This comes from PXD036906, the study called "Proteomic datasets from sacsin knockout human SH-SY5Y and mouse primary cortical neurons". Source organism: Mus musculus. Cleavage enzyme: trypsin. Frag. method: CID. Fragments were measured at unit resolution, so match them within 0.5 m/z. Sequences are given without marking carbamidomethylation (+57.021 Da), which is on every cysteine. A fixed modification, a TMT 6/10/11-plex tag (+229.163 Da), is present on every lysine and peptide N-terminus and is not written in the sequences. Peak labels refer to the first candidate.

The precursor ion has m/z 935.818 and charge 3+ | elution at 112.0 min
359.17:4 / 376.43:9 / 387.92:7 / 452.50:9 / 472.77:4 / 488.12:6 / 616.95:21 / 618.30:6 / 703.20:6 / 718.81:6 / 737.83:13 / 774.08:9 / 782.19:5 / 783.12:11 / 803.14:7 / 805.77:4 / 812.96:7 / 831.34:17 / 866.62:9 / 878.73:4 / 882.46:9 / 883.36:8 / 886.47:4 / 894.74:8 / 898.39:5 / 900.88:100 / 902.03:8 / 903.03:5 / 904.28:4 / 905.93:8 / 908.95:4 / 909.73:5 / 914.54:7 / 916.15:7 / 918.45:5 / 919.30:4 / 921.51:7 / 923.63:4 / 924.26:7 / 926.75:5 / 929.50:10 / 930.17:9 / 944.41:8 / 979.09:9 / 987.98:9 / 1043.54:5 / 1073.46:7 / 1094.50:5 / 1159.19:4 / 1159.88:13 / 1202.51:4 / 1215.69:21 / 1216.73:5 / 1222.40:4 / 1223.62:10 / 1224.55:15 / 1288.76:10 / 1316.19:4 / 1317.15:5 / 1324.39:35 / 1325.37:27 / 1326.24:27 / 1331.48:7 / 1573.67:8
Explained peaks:
376.43 y1 +K
618.30 y3 +LE
387.92 y4++ +R
452.50 y5++ +E
616.95 y8++ +SLE
737.83 y10++ +LE
987.98 y14++
1159.88 y17++ +SQQ
1224.55 y18++ +E
488.12 b2 +EE
703.20 b4 +SQ
831.34 b5 +Q
944.41 b6 +L
1073.46 b7 +E
1202.51 b8 +E
1331.48 b9 +E
1573.67 b11 +LE
1094.50 b16++
886.47 y5-NH3
979.09 y14-H2O++
1215.69 b18++ or y8-NH3
930.17 parent-H2O+++
Proposed peptides:
* EESQQLEEELESLEERLEK (confidence 99%)
Modified residues: only the fixed ones
Molecular formula: C113[13C]8H199N27[15N]2O46
Intensity explained: 33%
Bonds covered: 13 of 18
From protein: Phosphatidylinositol-3-phosphate phosphatase MTMR7 (Mtmr7, Q9Z2C9)
Observed mass: 2804.432 Da
Order not fixed by the main ion series: S3-Q4, L10-E11, S12-E14, L17-E18